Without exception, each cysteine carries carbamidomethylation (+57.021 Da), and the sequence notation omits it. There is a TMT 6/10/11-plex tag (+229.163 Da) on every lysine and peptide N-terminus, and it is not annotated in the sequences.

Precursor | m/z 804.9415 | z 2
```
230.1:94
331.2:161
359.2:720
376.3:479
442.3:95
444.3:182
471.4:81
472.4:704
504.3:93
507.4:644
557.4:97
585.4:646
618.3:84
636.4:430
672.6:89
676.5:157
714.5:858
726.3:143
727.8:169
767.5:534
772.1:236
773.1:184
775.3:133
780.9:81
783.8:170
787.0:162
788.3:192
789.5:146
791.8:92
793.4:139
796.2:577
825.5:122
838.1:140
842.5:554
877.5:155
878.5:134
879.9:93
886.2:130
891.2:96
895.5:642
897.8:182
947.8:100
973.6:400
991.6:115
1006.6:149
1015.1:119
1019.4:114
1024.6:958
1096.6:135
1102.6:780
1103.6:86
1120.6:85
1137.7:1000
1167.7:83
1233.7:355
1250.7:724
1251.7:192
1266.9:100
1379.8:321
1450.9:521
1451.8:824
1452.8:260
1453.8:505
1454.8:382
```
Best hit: EIIEQMEMK
Estimated confidence: secure, 99%
PTMs: only the fixed ones; Chemical formula: C64[13C]8H123N13[15N]2O21S2; Monoisotopic mass: 1607.8668 Da; Precursor mass error: +1.0 ppm; Species: Homo sapiens; Observed mass: 1607.868 Da
Assignments: a1 (331.2), b1 (359.2), y1 (376.3), a2 (444.3), b2 (472.4), y2 (507.4), a3 (557.4), b3 (585.4), y3 (636.4), b4 (714.5), y4 (767.5), prec-H2O²⁺ (796.2), b5-NH3 (825.5), b5 (842.5), y5-H2O (877.5), y5 (895.5), b6 (973.6), y6-H2O (1006.6), y6 (1024.6), b7 (1102.6), b7 M+1 (1103.6), y7-NH3 (1120.6), y7 (1137.7), b8 (1233.7), y8 (1250.7), y8 M+1 (1251.7)

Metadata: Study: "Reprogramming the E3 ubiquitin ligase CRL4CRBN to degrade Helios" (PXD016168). Species of origin: Homo sapiens. Sample conditions: run type: fraction series; strain: Jurkat; material: cells; health: T-cell acute lymphoblastic leukemia cell line; time: 4 hours; tmt channels: vehicle (DMSO) x3, ALV1 1 µM, ALV2 1 µM; fraction: 21. Proteolysis was carried out with trypsin. Instrument = Orbitrap Fusion Lumos; fragmentation = CID. Fragment masses are of low resolution, good to about 0.5 m/z.